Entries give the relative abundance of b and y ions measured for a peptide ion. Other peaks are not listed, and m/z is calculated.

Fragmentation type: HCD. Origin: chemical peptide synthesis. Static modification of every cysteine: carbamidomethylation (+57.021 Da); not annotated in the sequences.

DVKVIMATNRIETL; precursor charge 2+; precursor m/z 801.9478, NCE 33
132.102 11 y1
215.103 8 b2
233.150 8 y2
343.198 24 b3
442.266 74 b4
555.350 16 b5
564.813 5 b10++
631.377 5 y5
686.391 13 b6
694.900 8 y12++
736.401 5 b13++
744.434 8 y13++
745.420 24 y6
846.468 24 y7
917.505 45 y8
1048.546 76 y9
1161.630 100 y10
1260.698 42 y11

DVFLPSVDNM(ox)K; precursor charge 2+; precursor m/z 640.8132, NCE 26
147.113 1 y1
215.103 29 b2
294.148 2 y2
362.171 97 b3
403.689 21 y7++
408.191 3 y3
460.231 6 y8++
475.255 14 b4
523.218 5 y4
533.766 1 y9++
622.286 2 y5
709.319 3 y6
806.371 100 y7
919.455 10 y8
1066.524 7 y9

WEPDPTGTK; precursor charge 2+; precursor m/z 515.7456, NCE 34
147.113 3 y1
248.160 3 y2
252.145 1 y5++
305.182 9 y3
316.129 15 b2
358.185 12 y7++
406.230 5 y4
503.282 100 y5
618.309 10 y6
715.362 75 y7
844.405 4 y8

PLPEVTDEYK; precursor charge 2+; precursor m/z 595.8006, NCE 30
147.113 6 y1
211.144 27 b2
310.176 8 y2
439.219 3 y3
490.732 80 y8++
547.274 5 y9++
554.246 3 y4
655.293 9 y5
754.362 17 y6
883.404 11 y7
980.457 100 y8
1093.541 3 y9

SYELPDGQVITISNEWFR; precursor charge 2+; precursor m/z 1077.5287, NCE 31
175.119 16 y1
251.103 92 b2
322.187 10 y2
380.145 100 b3
493.229 6 b4
508.267 20 y3
751.352 11 y5
831.418 25 y14++
838.384 61 y6
887.960 6 y15++
951.468 27 y7
952.481 18 y16++
1052.516 86 y8
1165.600 64 y9
1264.668 31 y10
1392.727 4 y11
1449.749 22 y12
1564.775 6 y13
1661.828 53 y14

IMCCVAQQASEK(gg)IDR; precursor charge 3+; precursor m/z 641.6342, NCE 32
175.119 26 y1
245.132 18 b2
290.146 15 y2
403.230 24 y3
405.162 13 b3
431.225 9 y6++
565.193 5 b4
630.321 5 y10++
645.368 29 y4
664.262 12 b5
735.299 9 b6
759.870 5 y12++
774.410 28 y5
839.885 9 y13++
861.442 100 y6
905.406 4 y14++
932.480 96 y7
1060.538 64 y8
1188.597 38 y9
1259.634 57 y10
1358.702 13 y11